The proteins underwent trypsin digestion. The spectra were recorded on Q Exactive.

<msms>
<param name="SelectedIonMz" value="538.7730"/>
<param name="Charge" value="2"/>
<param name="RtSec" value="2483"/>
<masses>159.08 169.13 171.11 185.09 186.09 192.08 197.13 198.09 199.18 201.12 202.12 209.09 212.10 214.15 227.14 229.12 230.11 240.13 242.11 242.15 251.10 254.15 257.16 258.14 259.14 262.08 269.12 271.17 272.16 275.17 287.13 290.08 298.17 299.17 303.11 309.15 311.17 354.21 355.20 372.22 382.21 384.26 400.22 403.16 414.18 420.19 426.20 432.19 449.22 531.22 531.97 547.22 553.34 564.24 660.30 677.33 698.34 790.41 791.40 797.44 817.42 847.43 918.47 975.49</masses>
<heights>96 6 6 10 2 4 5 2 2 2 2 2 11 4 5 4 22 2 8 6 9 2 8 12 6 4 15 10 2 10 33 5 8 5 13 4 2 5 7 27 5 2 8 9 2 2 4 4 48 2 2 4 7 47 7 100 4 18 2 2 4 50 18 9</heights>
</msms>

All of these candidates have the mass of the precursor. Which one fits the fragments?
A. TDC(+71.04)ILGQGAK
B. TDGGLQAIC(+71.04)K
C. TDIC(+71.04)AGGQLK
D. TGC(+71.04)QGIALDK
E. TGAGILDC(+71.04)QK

Final answer: E, TGAGILDC(+71.04)QK. The b and y ion matches total 2 for A, 1 for B, 1 for C, 3 for D and 12 for E.

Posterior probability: 0.90
Fragment annotation: 159.08 is b2 | 171.11 is GI internal | 186.09 is GAG internal | 201.12 is LD-CO internal | 202.12 is a3 | 212.10 is b3-H2O | 229.12 is LD internal | 230.11 is b3 | 242.15 is AGI internal | 257.16 is y2-H2O | 258.14 is y2-NH3 | 259.14 is a4 | 262.08 is DC(+71.04)-CO internal | 269.12 is b4-H2O | 275.17 is y2 | 287.13 is b4 | 290.08 is DC(+71.04) internal | 299.17 is GAGI internal | 303.11 is C(+71.04)Q internal | 372.22 is a5 | 382.21 is b5-H2O | 400.22 is b5 | 403.16 is LDC(+71.04) internal | 432.19 is y3-NH3 | 449.22 is y3 | 531.22 is LDC(+71.04)Q internal | 547.22 is y4-NH3 | 564.24 is y4 | 660.30 is y5-NH3 | 677.33 is y5 | 790.41 is y6 | 847.43 is y7 | 918.47 is y8 | 975.49 is y9